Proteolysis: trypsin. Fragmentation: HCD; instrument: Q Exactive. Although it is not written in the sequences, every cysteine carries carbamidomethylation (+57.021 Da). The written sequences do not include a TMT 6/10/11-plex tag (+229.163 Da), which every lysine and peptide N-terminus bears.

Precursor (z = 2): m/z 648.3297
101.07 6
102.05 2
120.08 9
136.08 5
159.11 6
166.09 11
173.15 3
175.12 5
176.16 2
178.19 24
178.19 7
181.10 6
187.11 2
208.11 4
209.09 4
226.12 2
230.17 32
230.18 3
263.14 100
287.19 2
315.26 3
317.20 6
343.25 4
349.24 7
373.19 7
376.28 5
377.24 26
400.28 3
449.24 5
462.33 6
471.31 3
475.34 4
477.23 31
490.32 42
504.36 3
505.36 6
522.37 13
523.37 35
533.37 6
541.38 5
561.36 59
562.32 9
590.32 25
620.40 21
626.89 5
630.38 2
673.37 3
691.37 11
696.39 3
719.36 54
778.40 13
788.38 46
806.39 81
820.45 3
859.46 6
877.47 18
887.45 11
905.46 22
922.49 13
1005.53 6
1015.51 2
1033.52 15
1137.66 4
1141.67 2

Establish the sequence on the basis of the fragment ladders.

The precursor appears at m/z 648.3297 with charge 2+; its neutral mass is 1294.645 Da.

Stepping through the b ions from the N-terminus, beginning from a proton (1.007):
b1 317.20: +316.19 = S with the terminal +229.16
b2 477.23: +160.03 = C(+57.02)
b3 590.32: +113.09 = L/I
b4 719.36: +129.04 = E
b5 806.39: +87.03 = S
b6 905.46: +99.07 = V
b7 1033.52: +128.06 = Q
From the final b ion to the whole peptide (MH+ minus water): 244.12 = a gap (could be F + P, or L/I + M, in either order)

These singly charged ions give only part of the sequence: SCLESVQ(244.12 Da). Read L as L or I.

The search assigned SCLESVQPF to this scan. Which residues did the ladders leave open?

Gap 244.12 -> PF (244.121)
Its calculated mass is 1294.643 Da, and the precursor gives 1294.645.

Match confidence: 99%
Annotated peaks: {"y1": 166.09, "y2": 263.14, "b1": 317.20, "b2": 477.23, "b3": 590.32, "b4": 719.36, "b5": 806.39, "b6": 905.46, "b7": 1033.52, "y3-H2O": 373.19, "b5-H2O": 788.38, "b6-H2O": 887.45, "b7-H2O": 1015.51, "a2": 449.24, "a3": 562.32, "a4": 691.37, "a5": 778.40, "a6": 877.47, "a7": 1005.53, "int SV-CO": 159.11, "int SV": 187.11, "int QP": 226.12, "imm. Q": 101.07, "imm. E": 102.05, "imm. F": 120.08, "intact tag": 230.17}